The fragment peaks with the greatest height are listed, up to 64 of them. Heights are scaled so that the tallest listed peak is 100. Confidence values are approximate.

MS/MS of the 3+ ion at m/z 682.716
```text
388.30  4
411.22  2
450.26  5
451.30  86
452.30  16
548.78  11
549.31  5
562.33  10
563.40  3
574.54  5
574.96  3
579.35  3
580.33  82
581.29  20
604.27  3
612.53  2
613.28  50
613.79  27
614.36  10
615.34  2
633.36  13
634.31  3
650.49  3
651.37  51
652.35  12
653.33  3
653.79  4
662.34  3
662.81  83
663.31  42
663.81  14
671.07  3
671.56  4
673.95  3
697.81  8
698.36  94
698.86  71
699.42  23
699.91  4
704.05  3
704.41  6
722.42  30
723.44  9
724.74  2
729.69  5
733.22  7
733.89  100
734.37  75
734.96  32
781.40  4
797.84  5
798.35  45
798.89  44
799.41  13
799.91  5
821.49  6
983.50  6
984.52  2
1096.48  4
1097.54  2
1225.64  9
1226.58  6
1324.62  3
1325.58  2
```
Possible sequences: {"[+304.2071]-SLDFTDLEVAAEK[+304.2071]": 0.98}
Mods: a TMTpro tag on the N-terminus and a TMTpro tag on K13
Molecular formula: C79[13C]14H150N16[15N]4O30
Intensity explained: 63%
Bonds covered: 7 of 12
From protein: Angiotensinogen (AGT, G7MFR4)
Residues: 238-250
Taxon: Macaca mulatta
Order taken from the database: S1-D6
Annotated peaks: y5++ (411.22), y1 (451.30), y1 iso1 (452.30), b7++ (548.78), y2-H2O (562.33), y2 (580.33), y2 iso1 (581.29), b8++ (613.28), y3-H2O (633.36), y3 (651.37), y3 iso1 (652.35), b9++ (662.81), b10++ (698.36), y4-H2O (704.41), y4 (722.42), y4 iso1 (723.44), b11++ (733.89), b12++ (798.35), y5 (821.49), b6 (983.50), b6 iso1 (984.52), b7 (1096.48), b7 iso1 (1097.54), b8 (1225.64), b8 iso1 (1226.58), b9 (1324.62), b9 iso1 (1325.58)

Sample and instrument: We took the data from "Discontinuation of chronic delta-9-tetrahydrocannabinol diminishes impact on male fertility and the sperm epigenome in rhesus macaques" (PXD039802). Species of origin: Macaca mulatta. Sample details: run type: fraction series; material: seminal fluid; mixed conditions: pre-THC, moderate THC, heavy THC and post-discontinuation samples plus pooled reference. Digestion: trypsin. Spectra from Orbitrap Fusion. Low-resolution MS/MS; allow 0.5 m/z on fragment masses.